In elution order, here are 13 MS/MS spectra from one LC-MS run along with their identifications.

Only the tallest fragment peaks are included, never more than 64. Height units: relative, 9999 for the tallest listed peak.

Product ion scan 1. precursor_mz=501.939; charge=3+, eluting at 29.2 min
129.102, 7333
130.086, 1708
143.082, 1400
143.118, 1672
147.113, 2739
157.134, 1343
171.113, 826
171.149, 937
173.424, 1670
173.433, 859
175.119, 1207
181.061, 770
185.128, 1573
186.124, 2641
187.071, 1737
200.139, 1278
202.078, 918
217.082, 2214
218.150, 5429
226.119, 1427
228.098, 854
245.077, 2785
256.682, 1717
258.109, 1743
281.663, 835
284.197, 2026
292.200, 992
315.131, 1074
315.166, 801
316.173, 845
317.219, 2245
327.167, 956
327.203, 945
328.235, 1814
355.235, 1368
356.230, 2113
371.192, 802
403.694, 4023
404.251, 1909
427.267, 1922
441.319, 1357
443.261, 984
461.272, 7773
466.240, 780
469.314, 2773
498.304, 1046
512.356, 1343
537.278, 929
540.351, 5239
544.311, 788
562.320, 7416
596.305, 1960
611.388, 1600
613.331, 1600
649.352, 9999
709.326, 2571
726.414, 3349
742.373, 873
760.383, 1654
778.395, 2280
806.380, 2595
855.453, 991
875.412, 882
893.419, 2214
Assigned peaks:
  147.113 y1 +K
  218.150 y2 +A
  317.219 y3 +V
  404.251 y4 +S
  461.272 y5 +G
  562.320 y6 +T
  281.663 y6 2+
  649.352 y7 +S
  778.395 y8 +E
  893.419 y9 +D
  186.124 b2 +GK
  356.230 b4 +GI
  469.314 b5 +L
  540.351 b6 +A
  611.388 b7 +A
  726.414 b8 +D
  855.453 b9 +E
  129.102 y1-H2O
  130.086 y1-NH3
  200.139 y2-H2O
  443.261 y5-H2O
  544.311 y6-H2O
  316.173 y7-H2O 2+
  760.383 y8-H2O
  875.412 y9-H2O
  226.119 b3-NH3
  328.235 a4
  441.319 a5
  512.356 a6
  143.082 int AA
  143.118 int GI-CO
  157.134 int LA-CO
  171.113 int GI
  185.128 int LA
  187.071 int AD
  217.082 int ES
  245.077 int DE
  258.109 int AAD
  284.197 int GIL
  315.166 int GSVA
  355.235 int GILA
  371.192 int LAAD
Candidate: GKGILAADESTGSVAK
Confidence in the match: 99%

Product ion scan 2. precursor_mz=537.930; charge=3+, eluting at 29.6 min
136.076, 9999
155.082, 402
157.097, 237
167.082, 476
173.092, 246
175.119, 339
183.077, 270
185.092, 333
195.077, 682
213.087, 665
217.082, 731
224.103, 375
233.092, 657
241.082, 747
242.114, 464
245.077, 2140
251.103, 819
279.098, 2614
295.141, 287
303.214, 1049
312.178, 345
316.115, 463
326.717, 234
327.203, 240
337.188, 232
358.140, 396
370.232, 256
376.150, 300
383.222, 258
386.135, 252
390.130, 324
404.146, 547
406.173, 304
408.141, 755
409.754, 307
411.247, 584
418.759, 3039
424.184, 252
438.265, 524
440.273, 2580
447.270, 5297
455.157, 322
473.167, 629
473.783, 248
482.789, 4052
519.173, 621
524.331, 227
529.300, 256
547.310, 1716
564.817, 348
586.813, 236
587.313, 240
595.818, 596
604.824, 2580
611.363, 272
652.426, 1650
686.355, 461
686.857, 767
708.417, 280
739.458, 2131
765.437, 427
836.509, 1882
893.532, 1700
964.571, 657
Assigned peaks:
  303.214 y2 +RK
  440.273 y3 +H
  652.426 y5 +IV
  326.717 y5 2+
  739.458 y6 +S
  370.232 y6 2+
  836.509 y7 +P
  418.759 y7 2+
  893.532 y8 +G
  447.270 y8 2+
  964.571 y9 +A
  482.789 y9 2+
  547.310 y10 2+ +E
  604.824 y11 2+ +D
  686.355 y12 2+ +Y
  241.082 b2 +[Gln->pyro-Glu]-QE
  404.146 b3 +Y
  519.173 b4 +D
  409.754 y7-H2O 2+
  438.265 y8-H2O 2+
  473.783 y9-H2O 2+
  595.818 y11-H2O 2+
  386.135 b3-H2O
  213.087 a2
  376.150 a3
  155.082 int GP
  157.097 int PS-CO
  167.082 int PS-H2O
  185.092 int PS
  217.082 int DE-CO
  224.103 int GPS-H2O
  242.114 int GPS
  245.077 int DE
  251.103 int YD-CO
  279.098 int YD
  316.115 int DEA
  390.130 int EYD-H2O
  408.141 int EYD
  136.076 immonium Y
  686.857 y12 2+ isotope
Candidate: [Gln->pyro-Glu]-QEYDEAGPSIVHRK
Confidence in the match: 99%

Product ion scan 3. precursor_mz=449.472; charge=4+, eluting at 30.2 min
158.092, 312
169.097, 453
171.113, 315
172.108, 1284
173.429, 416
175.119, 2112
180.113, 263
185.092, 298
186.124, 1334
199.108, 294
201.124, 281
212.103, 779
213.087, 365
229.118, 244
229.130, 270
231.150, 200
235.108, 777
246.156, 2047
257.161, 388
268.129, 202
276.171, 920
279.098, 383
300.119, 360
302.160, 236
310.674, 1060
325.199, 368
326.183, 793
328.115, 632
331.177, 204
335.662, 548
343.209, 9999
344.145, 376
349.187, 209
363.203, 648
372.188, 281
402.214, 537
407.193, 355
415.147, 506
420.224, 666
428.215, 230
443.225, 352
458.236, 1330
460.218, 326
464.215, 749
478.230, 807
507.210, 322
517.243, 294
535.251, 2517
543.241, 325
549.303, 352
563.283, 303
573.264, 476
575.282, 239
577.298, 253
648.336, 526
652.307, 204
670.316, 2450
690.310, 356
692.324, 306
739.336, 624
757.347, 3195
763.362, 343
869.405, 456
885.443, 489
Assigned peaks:
  175.119 y1 +R
  246.156 y2 +A
  343.209 y3 +P
  172.108 y3 2+
  458.236 y4 +D
  573.264 y5 +D
  670.316 y6 +P
  335.662 y6 2+
  757.347 y7 +S
  885.443 y8 +K
  443.225 y8 2+
  575.282 y15 3+
  257.161 b3 +AGK
  420.224 b4 +Y
  535.251 b5 +D
  268.129 b5 2+
  648.336 b6 +L
  763.362 b7 +D
  563.283 b10 2+ +FKS
  517.243 b14 3+
  158.092 y1-NH3
  229.130 y2-NH3
  325.199 y3-H2O
  326.183 y3-NH3
  652.307 y6-H2O
  739.336 y7-H2O
  402.214 b4-H2O
  169.097 int PA
  185.092 int SP
  186.124 int GK
  201.124 int DL-CO
  213.087 int PD
  229.118 int DL
  276.171 int FK
  279.098 int YD
  300.119 int SPD
  328.115 int PDD
  344.145 int DLD
  349.187 int GKY
  363.203 int FKS
  407.193 int KYD
  415.147 int SPDD
  428.215 int KSPD
  464.215 int GKYD
  478.230 int DFKS
  507.210 int YDLD
Candidate: AGKYDLDFKSPDDPAR
Confidence in the match: 99%

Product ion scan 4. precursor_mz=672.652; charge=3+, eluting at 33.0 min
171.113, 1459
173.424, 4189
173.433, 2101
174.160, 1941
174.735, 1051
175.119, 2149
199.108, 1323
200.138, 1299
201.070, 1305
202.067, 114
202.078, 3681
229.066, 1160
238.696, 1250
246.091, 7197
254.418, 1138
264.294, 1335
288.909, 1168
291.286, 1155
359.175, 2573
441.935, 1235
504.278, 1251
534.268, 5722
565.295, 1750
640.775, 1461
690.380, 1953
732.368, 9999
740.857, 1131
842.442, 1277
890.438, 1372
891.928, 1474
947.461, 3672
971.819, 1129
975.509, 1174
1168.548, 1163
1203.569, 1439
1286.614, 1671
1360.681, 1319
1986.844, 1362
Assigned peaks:
  175.119 y1 +R
  534.268 y4 +PFD
  732.368 y6 +PT
  890.438 y8 +GT
  947.461 y9 +G
  1203.569 y11 +QQ
  246.091 b2 +MN
  359.175 b3 +I
  1286.614 y12-CH4SO
  229.066 b2-NH3
  171.113 int LG
  199.108 int TP
Candidate: MNILGHM[Oxidation]QQGGTPTPFDR
Confidence in the match: 90%

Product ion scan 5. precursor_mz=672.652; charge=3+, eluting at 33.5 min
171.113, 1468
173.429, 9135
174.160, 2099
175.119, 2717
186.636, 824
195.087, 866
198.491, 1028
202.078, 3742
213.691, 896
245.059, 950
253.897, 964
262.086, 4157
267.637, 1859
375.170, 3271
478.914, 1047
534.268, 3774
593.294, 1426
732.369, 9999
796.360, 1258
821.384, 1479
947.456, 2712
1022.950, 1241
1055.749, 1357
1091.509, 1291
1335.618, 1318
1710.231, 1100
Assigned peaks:
  175.119 y1 +R
  534.268 y4 +PFD
  267.637 y4 2+
  732.369 y6 +PT
  947.456 y9 +GGT
  262.086 b2 +M[Oxidation]N
  375.170 b3 +I
  245.059 b2-NH3
  171.113 int LG
  195.087 int GH
Candidate: M[Oxidation]NILGHMQQGGTPTPFDR
Confidence in the match: 90%

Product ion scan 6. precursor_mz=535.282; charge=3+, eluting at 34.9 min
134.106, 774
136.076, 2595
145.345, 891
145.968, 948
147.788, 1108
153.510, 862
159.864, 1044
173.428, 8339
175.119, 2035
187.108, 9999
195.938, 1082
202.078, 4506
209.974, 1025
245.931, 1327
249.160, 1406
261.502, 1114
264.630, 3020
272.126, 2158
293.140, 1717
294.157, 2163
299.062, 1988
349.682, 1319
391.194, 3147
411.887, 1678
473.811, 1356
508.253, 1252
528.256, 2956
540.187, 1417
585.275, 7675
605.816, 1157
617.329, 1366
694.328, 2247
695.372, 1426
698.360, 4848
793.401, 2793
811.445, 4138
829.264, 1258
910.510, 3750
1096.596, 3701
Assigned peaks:
  175.119 y1 +R
  391.194 y3 +SE
  528.256 y4 +H
  264.630 y4 2+
  585.275 y5 +G
  293.140 y5 2+
  698.360 y6 +L
  349.682 y6 2+
  811.445 y7 +I
  910.510 y8 +V
  1096.596 y9 +W
  617.329 y10 2+ +H
  695.372 y12 2+ +GV
  272.126 b3 +DVG
  508.253 b5 +VH
  694.328 b6 +W
  793.401 b7 +V
  187.108 a2
  294.157 int GVH
Candidate: DVGVHWVILGHSER
Confidence in the match: 99%

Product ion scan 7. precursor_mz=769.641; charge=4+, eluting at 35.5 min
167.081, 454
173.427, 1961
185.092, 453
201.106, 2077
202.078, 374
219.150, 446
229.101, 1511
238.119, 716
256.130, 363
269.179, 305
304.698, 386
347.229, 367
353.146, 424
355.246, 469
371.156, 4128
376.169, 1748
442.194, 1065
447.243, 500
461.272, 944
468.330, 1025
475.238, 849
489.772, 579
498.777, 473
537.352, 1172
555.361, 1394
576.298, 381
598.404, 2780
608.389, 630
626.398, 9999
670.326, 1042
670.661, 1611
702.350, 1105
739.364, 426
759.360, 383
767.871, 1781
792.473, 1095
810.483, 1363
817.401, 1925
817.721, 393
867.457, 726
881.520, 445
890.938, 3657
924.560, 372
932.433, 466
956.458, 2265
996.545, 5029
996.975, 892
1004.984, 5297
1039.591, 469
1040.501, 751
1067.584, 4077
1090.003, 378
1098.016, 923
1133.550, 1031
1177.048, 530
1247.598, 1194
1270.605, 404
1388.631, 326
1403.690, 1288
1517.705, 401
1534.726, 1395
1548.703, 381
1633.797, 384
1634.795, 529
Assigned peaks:
  347.229 y3 +SLK
  461.272 y4 +N
  576.298 y5 +D
  739.364 y6 +Y
  867.457 y7 +K
  1133.550 y9 +HE
  1247.598 y10 +N
  1403.690 y12 +GV
  702.350 y12 2+
  1534.726 y13 +M
  767.871 y13 2+
  1633.797 y14 +V
  817.401 y14 2+
  890.938 y15 2+ +F
  956.458 y16 2+ +M
  1004.984 y17 2+ +P
  670.326 y17 3+
  1040.501 y18 2+ +A
  1098.016 y19 2+ +D
  1177.048 y21 2+ +SA
  355.246 b3 +RVV
  468.330 b4 +I
  555.361 b5 +S
  626.398 b6 +A
  810.483 b8 +PS
  881.520 b9 +A
  996.545 b10 +D
  498.777 b10 2+
  1067.584 b11 +A
  1517.705 y13-NH3
  759.360 y13-NH3 2+
  537.352 b5-H2O
  269.179 b5-H2O 2+
  608.389 b6-H2O
  304.698 b6-H2O 2+
  792.473 b8-H2O
  489.772 b10-H2O 2+
  598.404 a6
  1039.591 a11
  167.081 int PS-H2O
  185.092 int PS
  201.106 int PM-CO
  229.101 int PM
  238.119 int SAP-H2O
  256.130 int SAP
  371.156 int PSAD
  376.169 int PMF
  442.194 int PSADA
  475.238 int PMFV
  670.661 y17 3+ isotope
  1634.795 y14 isotope
Candidate: RVVISAPSADAPMFVMGVNHEKYDNSLK
Confidence in the match: 99%

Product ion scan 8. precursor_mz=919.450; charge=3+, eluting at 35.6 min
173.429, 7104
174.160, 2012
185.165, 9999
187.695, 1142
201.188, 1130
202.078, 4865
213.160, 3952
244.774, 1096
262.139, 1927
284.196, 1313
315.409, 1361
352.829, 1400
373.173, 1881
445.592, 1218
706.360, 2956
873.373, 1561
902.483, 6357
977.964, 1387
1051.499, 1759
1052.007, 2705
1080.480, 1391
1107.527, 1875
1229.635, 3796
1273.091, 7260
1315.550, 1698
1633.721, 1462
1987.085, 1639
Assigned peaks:
  262.139 y2 +DK
  706.360 y6
  902.483 y8 +PV
  1229.635 y11 +PTE
  977.964 y18 2+
  1051.499 y19 2+ +F
  213.160 b2 +VI
  284.196 b3 +A
  373.173 y3-H2O
  185.165 a2
  1052.007 y19 2+ isotope
Candidate: VIAENQFGLSDHSEPTEPVTTIEDK
Confidence in the match: 90%

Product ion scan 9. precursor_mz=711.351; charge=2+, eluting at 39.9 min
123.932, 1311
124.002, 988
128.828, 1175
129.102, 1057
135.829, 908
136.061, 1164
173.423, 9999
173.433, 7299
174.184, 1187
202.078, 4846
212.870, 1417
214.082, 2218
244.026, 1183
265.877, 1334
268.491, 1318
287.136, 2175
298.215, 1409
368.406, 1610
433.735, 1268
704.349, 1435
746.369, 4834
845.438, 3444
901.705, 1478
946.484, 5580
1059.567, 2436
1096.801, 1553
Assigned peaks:
  746.369 y6
  845.438 y7 +V
  946.484 y8 +T
  1059.567 y9 +L
  214.082 b3-H2O
Candidate: SSGMLTVIEEEAR
Confidence in the match: 90%

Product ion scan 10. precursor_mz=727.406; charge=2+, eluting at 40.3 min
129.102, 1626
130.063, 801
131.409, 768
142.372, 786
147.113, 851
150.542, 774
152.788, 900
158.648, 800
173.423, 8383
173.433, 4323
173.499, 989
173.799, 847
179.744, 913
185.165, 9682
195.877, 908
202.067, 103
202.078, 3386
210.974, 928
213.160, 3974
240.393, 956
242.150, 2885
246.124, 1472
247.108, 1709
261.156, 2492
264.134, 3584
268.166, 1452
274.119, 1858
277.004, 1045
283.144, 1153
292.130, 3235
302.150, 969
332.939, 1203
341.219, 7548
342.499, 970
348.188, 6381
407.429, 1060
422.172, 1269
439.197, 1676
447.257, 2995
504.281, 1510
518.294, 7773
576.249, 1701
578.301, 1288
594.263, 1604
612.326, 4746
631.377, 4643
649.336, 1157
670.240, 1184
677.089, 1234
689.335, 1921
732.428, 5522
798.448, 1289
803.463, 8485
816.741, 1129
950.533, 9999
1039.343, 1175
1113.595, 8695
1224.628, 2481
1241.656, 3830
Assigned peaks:
  147.113 y1 +K
  261.156 y3 +GG
  348.188 y4 +S
  447.257 y5 +V
  518.294 y6 +A
  631.377 y7 +I
  732.428 y8 +T
  803.463 y9 +A
  950.533 y10 +F
  1113.595 y11 +Y
  1241.656 y12 +Q
  213.160 b2 +VI
  341.219 b3 +Q
  504.281 b4 +Y
  129.102 y1-H2O
  1224.628 y12-NH3
  612.326 y12-H2O 2+
  185.165 a2
  242.150 int IQ
  264.134 int QY-CO
  292.130 int QY
  439.197 int QYF
Candidate: VIQYFATIAVSGGK
Confidence in the match: 99%

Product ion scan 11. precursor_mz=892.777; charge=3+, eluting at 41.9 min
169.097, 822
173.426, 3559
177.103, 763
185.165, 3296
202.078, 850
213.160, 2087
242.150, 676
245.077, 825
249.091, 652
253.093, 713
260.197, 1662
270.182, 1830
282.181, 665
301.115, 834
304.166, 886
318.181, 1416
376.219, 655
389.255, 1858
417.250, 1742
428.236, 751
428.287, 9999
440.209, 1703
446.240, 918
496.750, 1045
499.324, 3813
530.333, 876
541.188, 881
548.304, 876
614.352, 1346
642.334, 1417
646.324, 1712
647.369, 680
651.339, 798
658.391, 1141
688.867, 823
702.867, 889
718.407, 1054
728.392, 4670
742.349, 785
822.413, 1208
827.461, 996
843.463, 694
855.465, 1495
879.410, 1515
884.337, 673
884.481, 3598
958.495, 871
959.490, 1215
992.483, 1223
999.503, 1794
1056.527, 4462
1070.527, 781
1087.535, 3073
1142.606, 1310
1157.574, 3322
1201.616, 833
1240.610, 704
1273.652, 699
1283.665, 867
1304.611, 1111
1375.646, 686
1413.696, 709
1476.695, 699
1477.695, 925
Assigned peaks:
  260.197 y2 +LK
  428.287 y4 +PA
  499.324 y5 +A
  614.352 y6 +D
  728.392 y7 +N
  827.461 y8 +V
  884.481 y9 +G
  999.503 y10 +D
  1056.527 y11 +G
  1157.574 y12 +T
  1304.611 y13 +M[Oxidation]
  1375.646 y14 +A
  1476.695 y15 +T
  213.160 b2 +IV
  270.182 b3 +G
  417.250 b4 +F
  530.333 b5 +L
  658.391 b6 +Q
  843.463 b8 +GQ
  958.495 b9 +D
  1087.535 b10 +E
  1240.610 y13-CH4SO
  1070.527 b10-NH3
  1283.665 b12-H2O
  185.165 a2
  389.255 a4
  169.097 int AP
  242.150 int LQ
  245.077 int DE
  249.091 int M[Oxidation]T
  282.181 int PAL
  301.115 int GQD
  304.166 int VGF
  318.181 int GFL
  446.240 int GFLQ
  1477.695 y15 isotope
Candidate: IVGFLQGQDEITAM[Oxidation]TGDGVNDAPALK
Confidence in the match: 99%

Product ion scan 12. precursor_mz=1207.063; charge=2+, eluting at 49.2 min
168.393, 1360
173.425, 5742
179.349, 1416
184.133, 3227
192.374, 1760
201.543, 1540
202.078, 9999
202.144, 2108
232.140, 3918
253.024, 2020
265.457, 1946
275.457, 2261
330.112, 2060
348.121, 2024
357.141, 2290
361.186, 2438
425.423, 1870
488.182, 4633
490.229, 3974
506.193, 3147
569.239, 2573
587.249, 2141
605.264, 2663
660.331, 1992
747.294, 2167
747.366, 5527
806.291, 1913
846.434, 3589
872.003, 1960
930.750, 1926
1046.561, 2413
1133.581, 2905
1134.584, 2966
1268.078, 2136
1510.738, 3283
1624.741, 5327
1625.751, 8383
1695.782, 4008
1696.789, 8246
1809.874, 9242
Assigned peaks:
  232.140 y2 +GR
  361.186 y3 +E
  490.229 y4 +E
  660.331 y6 +AV
  747.366 y7 +S
  846.434 y8 +V
  1046.561 y10 +SI
  1133.581 y11 +S
  1624.741 y15
  1695.782 y16 +A
  506.193 b5
  605.264 b6 +V
  357.141 b4-H2O
  488.182 b5-H2O
  587.249 b6-H2O
  330.112 int SEM-H2O
  348.121 int SEM
  1134.584 y11 isotope
  1625.751 y15 isotope
Candidate: SASEMVLADDNFSSIVSAVEEGR
Confidence in the match: 99%

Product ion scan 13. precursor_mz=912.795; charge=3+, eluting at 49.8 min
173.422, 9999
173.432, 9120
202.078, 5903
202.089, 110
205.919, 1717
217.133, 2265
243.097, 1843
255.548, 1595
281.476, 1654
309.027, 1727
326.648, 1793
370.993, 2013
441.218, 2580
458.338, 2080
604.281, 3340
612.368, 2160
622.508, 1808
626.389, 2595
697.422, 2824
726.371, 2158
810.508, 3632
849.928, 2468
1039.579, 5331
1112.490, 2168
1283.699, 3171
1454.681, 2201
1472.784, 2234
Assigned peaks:
  441.218 y3 +M[Oxidation]FK
  604.281 y4 +Y
  1112.490 y8
  626.389 b6
  697.422 b7 +A
  810.508 b8 +I
  1039.579 b10 +ND
  1283.699 b12 +PF
Candidate: KGVEIVAINDPFIDLDYMVYM[Oxidation]FK
Confidence in the match: 90%

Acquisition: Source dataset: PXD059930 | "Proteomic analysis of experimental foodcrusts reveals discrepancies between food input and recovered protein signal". Cleavage enzyme: trypsin. The instrument was Orbitrap Fusion, and the fragmentation method was HCD.